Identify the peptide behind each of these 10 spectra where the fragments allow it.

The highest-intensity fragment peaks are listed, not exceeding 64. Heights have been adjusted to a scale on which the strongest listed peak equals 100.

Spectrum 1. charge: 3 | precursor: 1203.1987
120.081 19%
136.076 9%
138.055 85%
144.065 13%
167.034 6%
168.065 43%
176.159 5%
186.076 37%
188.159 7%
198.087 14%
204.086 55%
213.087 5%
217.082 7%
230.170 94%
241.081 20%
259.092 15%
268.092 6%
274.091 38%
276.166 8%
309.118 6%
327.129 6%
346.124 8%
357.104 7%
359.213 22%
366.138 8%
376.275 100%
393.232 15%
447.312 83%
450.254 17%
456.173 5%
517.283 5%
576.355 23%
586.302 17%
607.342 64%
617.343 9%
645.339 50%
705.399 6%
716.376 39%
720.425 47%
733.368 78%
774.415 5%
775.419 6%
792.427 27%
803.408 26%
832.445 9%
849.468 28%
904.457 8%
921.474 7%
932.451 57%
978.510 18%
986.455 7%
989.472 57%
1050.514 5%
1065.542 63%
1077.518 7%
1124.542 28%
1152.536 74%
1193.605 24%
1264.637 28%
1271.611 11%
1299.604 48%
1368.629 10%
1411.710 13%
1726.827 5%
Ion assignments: 376.28 y1; 447.31 y2; 607.34 y3; 720.43 y4; 849.47 y5; 978.51 y6; 1065.54 y7; 1193.61 y8; 1264.64 y9; 1411.71 y10; 359.21 b1; 517.28 b3; 645.34 b4; 716.38 b5; 803.41 b6; 932.45 b7; 989.47 b8; 1152.54 b9; 1299.60 b10; 832.45 y5-NH3; 1368.63 b11-H2O; 617.34 a4; 775.42 a6; 904.46 a7; 1124.54 a9; 1271.61 a10; 217.08 SE internal; 241.08 EE-H2O internal; 259.09 EE internal; 346.12 SEE internal; 120.08 immonium F; 136.08 immonium Y; 230.17 tag ion
Peptide call: [TMT6plex]-EGTQASEGYFSQS[Phospho]QEEEFAQSEELC[Carbamidomethyl]AK[TMT6plex]
Estimated confidence: 0.80
Competing matches: [TMT6plex]-EGTQASEGYFS[Phospho]QSQEEEFAQSEELC[Carbamidomethyl]AK[TMT6plex] (0.20)

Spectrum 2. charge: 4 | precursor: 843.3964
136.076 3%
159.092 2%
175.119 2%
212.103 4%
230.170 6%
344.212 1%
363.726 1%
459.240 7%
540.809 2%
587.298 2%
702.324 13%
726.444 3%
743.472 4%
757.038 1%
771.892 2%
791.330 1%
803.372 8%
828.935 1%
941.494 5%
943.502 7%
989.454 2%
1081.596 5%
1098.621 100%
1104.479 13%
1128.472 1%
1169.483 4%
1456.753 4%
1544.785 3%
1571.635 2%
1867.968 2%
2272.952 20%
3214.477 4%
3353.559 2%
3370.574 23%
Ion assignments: nothing assigned
Peptide call: none found

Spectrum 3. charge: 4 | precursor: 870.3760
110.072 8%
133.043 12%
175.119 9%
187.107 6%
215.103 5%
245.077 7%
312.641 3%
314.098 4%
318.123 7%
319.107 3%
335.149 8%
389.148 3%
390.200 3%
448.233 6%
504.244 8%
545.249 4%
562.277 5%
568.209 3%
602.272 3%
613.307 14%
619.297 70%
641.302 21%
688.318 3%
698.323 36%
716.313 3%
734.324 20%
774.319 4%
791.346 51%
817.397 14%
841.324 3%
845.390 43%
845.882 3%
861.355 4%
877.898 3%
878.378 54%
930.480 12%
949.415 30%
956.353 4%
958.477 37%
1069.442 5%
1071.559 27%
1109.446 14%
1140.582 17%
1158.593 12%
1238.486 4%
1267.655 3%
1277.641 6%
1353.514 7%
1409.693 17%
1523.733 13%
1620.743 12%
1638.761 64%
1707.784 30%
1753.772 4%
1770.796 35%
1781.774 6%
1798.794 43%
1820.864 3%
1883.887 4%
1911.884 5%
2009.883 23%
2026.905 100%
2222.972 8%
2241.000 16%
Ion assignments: 175.12 y1; 335.15 y2; 448.23 y3; 562.28 y4; 619.30 y5; 878.38 y23+++; 390.20 b1; 504.24 b2; 641.30 b3; 698.32 b4; 845.39 b5; 958.48 b6; 1071.56 b7; 1158.59 b8; 1409.69 b10; 1523.73 b11; 1638.76 b12; 1798.79 b13; 1911.88 b14; 2026.91 b15; 2241.00 b17; 318.12 y2-NH3; 545.25 y4-NH3; 602.27 y5-NH3; 716.31 y6-NH3; 312.64 b3-NH3++; 1140.58 b8-H2O; 1277.64 b9-H2O; 1620.74 b12-H2O; 1781.77 b13-NH3; 2009.88 b15-NH3; 2222.97 b17-H2O; 613.31 a3; 817.40 a5; 930.48 a6; 1770.80 a13; 1883.89 a14; 187.11 DV-CO internal; 215.10 DV internal; 245.08 DE internal; 319.11 C[Carbamidomethyl]AS internal; 389.15 DC[Carbamidomethyl]I internal; 110.07 immonium H; 133.04 immonium C(cam)
Peptide call: [TMT6plex]-C[Carbamidomethyl]NHGFILSHNNDC[Carbamidomethyl]IDVDEC[Carbamidomethyl]ASGNGNLC[Carbamidomethyl]R at M+1
Estimated confidence: 0.90
Chemical formula: C136[13C]4H218N45[15N]O50S4; Monoisotopic mass: 3476.4917 Da; Cleavages seen: 20 of 27

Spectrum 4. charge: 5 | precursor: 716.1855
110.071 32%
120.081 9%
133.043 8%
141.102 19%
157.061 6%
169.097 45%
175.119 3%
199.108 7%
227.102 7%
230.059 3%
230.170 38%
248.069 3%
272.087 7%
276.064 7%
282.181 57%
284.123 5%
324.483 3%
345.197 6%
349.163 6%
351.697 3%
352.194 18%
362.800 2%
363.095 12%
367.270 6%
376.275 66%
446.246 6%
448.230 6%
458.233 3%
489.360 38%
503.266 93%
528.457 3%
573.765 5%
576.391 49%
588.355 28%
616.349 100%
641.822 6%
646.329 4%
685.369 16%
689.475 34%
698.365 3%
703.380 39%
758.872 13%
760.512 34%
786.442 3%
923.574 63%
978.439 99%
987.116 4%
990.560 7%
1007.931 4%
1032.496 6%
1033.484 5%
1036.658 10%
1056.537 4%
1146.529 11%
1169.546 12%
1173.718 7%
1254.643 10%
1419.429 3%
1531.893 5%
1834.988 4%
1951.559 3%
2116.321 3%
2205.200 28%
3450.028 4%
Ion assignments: 376.28 y1; 489.36 y2; 576.39 y3; 689.48 y4; 760.51 y5; 923.57 y6; 1036.66 y7; 1173.72 y8; 1531.89 y11; 2205.20 y17; 345.20 b1; 446.25 b2; 503.27 b3; 616.35 b4; 703.38 b5; 978.44 b7; 1146.53 b9; 685.37 b5-H2O; 588.36 a4; 141.10 PA-CO internal; 169.10 PA internal; 199.11 PE-CO internal; 227.10 PE internal; 230.06 SC[Carbamidomethyl]-H2O internal; 248.07 SC[Carbamidomethyl] internal; 276.06 C[Carbamidomethyl]D internal; 282.18 PAL internal; 284.12 DPA internal; 349.16 PNH internal; 363.10 SC[Carbamidomethyl]D internal; 448.23 PNHV internal; 110.07 immonium H; 133.04 immonium C(cam); 230.17 tag ion
Peptide call: [TMT6plex]-DTGISC[Carbamidomethyl]DPALLPEPNHVMLNHLYALSIK[TMT6plex]
Estimated confidence: 0.99
Chemical formula: C154[13C]8H260N38[15N]2O46S2; Monoisotopic mass: 3575.8886 Da; Cleavages seen: 17 of 27

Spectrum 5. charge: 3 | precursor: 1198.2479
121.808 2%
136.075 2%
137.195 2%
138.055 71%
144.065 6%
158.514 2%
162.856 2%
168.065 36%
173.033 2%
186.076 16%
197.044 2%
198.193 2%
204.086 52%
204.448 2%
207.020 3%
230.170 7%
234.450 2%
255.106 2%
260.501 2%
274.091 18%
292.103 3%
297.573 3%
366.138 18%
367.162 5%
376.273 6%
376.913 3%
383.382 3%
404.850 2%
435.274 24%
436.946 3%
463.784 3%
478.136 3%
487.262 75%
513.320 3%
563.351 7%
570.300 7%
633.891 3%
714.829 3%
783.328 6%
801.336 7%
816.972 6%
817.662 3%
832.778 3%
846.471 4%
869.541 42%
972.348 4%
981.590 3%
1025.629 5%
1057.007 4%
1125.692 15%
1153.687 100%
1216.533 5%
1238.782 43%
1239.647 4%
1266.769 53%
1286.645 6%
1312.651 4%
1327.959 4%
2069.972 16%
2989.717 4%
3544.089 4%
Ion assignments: 487.26 y5; 714.83 y14++; 869.54 b6; 435.27 b6++; 463.78 b7++; 1025.63 b8; 513.32 b8++; 1153.69 b9; 1266.77 b10; 633.89 b10++; 816.97 b14++; 570.30 y6-H3PO4; 1286.65 b23-H2O++; 1125.69 a9; 1238.78 a10; 367.16 PPGD internal; 136.08 immonium Y; 230.17 tag ion
Peptide call: [TMT6plex]-RVVLGDGVQLPPGDYSTT[Phospho]PGGTLFSTT[Phospho]PGGTR
Estimated confidence: 0.30
Competing matches: [TMT6plex]-RVVLGDGVQLPPGDY[Phospho]STTPGGTLFSTT[Phospho]PGGTR (0.15); [TMT6plex]-RVVLGDGVQLPPGDYS[Phospho]TTPGGTLFSTT[Phospho]PGGTR (0.15); [TMT6plex]-RVVLGDGVQLPPGDYST[Phospho]TPGGTLFSTT[Phospho]PGGTR (0.10); another sequence or form (0.30)

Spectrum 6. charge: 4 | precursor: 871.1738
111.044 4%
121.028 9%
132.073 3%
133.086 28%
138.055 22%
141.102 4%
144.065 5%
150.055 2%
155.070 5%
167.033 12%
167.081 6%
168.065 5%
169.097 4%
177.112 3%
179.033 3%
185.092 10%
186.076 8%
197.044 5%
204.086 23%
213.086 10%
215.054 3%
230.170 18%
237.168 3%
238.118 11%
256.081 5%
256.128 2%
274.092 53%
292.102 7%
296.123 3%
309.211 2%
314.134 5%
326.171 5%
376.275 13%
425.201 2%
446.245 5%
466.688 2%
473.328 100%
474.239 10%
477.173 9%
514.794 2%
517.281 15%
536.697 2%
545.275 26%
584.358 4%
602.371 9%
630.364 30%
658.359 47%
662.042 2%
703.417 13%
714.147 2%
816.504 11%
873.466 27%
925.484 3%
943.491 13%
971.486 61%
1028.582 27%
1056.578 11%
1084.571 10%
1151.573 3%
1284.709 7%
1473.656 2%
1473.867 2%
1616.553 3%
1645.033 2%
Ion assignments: 376.28 y1; 473.33 y2; 237.17 y2++; 446.25 b2; 517.28 b3; 230.17 tag ion
Peptide call: [TMT6plex]-DTAS[Phospho]EVDDLEPDSVSLALEMGGSAAPAAPK[TMT6plex]
Estimated confidence: 0.30
Competing matches: [TMT6plex]-DTASEVDDLEPDSVSLALEMGGS[Phospho]AAPAAPK[TMT6plex] (0.15); [TMT6plex]-DTASEVDDLEPDS[Phospho]VSLALEMGGSAAPAAPK[TMT6plex] (0.10); [TMT6plex]-DTASEVDDLEPDSVS[Phospho]LALEMGGSAAPAAPK[TMT6plex] (0.05); another sequence or form (0.40)

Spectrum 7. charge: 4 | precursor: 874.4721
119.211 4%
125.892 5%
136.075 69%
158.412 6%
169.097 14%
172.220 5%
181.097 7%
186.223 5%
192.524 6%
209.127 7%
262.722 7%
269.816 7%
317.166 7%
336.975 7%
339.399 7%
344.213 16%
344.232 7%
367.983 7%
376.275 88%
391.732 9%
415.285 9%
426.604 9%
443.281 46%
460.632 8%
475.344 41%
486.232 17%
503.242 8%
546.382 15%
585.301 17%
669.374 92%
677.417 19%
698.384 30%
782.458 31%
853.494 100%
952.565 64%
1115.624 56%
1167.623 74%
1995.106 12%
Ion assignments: 376.28 y1; 475.34 y2; 546.38 y3; 677.42 y4; 1167.62 y8; 344.21 b1; 443.28 b2; 669.37 b4; 782.46 b5; 853.49 b6; 952.57 b7; 1115.62 b8; 415.29 a2; 169.10 PA internal; 486.23 PPQY internal; 585.30 PPQYV internal; 698.38 PPQYVL internal; 136.08 immonium Y
Peptide call: [TMT6plex]-NVPEIAVYPAFEAPPQYVLPTYEMAVK[TMT6plex]
Estimated confidence: 0.90
Chemical formula: C160[13C]8H254N32[15N]2O44S; Monoisotopic mass: 3493.8613 Da; Cleavages seen: 12 of 26

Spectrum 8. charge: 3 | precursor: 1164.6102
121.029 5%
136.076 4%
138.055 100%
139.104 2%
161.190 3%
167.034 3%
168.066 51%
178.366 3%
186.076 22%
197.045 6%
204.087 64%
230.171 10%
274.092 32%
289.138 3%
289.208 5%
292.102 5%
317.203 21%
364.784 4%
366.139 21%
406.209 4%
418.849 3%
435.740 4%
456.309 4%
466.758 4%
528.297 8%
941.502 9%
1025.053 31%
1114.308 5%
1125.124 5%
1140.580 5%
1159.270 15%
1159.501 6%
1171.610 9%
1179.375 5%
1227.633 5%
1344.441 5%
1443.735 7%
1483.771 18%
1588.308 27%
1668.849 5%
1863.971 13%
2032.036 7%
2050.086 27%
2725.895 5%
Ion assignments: 1025.05 y19++; 1227.63 y22++; 1588.31 y29++; 317.20 b1; 528.30 b3; 1443.74 b11; 1863.97 y17-NH3; 2032.04 y19-NH3; 289.21 a1; 136.08 immonium Y; 230.17 tag ion
Peptide call: [TMT6plex]-SPNPEGINIYEPAPPTGPTQRPLETLGNFR
Estimated confidence: 0.60
Competing matches: another sequence or form (0.40)

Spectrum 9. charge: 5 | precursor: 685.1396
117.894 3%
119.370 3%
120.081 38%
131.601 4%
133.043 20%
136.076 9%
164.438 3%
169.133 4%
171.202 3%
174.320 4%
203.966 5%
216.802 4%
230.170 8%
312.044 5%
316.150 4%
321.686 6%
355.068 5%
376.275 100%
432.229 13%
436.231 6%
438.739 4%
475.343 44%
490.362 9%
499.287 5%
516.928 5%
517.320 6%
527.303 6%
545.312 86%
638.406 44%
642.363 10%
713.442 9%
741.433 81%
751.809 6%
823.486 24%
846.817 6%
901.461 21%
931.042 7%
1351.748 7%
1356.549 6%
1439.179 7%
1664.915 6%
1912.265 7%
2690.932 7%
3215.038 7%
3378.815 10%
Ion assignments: 376.28 y1; 475.34 y2; 638.41 y3; 823.49 y5; 1439.18 y24++; 432.23 b2; 545.31 b3; 642.36 b4; 741.43 b5; 901.46 b6; 527.30 b3-H2O; 517.32 a3; 713.44 a5; 316.15 VTD internal; 120.08 immonium F; 133.04 immonium C(cam); 136.08 immonium Y; 230.17 tag ion
Peptide call: [TMT6plex]-DSLPVC[Carbamidomethyl]PVDASGC[Carbamidomethyl]FTTEVTDFAGQYVK[TMT6plex]
Estimated confidence: 0.90
Chemical formula: C145[13C]8H235N33[15N]2O49S2; Monoisotopic mass: 3420.6623 Da; Cleavages seen: 9 of 26

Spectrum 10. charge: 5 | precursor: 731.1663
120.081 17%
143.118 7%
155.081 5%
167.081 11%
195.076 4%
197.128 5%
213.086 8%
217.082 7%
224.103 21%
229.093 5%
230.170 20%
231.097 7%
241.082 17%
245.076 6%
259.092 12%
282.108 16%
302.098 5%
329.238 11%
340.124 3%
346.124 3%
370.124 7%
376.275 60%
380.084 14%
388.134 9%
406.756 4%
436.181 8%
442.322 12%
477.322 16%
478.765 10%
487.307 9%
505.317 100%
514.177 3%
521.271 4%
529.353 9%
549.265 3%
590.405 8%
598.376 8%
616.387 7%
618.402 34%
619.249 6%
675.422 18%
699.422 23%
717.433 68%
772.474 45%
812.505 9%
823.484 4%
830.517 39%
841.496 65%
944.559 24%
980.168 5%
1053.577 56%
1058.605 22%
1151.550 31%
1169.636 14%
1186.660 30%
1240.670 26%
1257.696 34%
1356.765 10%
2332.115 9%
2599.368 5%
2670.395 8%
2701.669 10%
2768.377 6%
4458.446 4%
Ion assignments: 376.28 y1; 505.32 y2; 618.40 y3; 675.42 y4; 772.47 y5; 1151.55 y8; 329.24 b1; 442.32 b2; 529.35 b3; 616.39 b4; 717.43 b5; 830.52 b6; 944.56 b7; 1058.61 b8; 1186.66 b9; 1257.70 b10; 1356.77 b11; 487.31 y2-H2O; 841.50 y6-H3PO4; 478.77 y7-H3PO4++; 1053.58 y8-H3PO4; 598.38 b4-H2O; 699.42 b5-H2O; 812.51 b6-H2O; 1169.64 b9-NH3; 1240.67 b10-NH3; 155.08 PG internal; 213.09 PD internal; 217.08 TD internal; 229.09 NN internal; 231.10 ET internal; 241.08 EE-H2O internal; 245.08 DE internal; 259.09 EE internal; 302.10 DEG internal; 346.12 ETD internal; 370.12 EEE-H2O internal; 380.08 PDS[Phospho] internal; 388.13 EEE internal; 230.17 tag ion
Peptide call: [TMT6plex]-VLSSTINNQAVETDEGIEEEIPDS[Phospho]PGIEK[TMT6plex]
Estimated confidence: 0.99
Chemical formula: C147[13C]8H254N35[15N]2O61P; Monoisotopic mass: 3650.7858 Da; Cleavages seen: 17 of 28

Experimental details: Source species: Homo sapiens. Proteolysis: trypsin. Note that the instrument was Q Exactive. Multiply charged fragments may be listed at their singly charged m/z, since the data were charge-deconvoluted.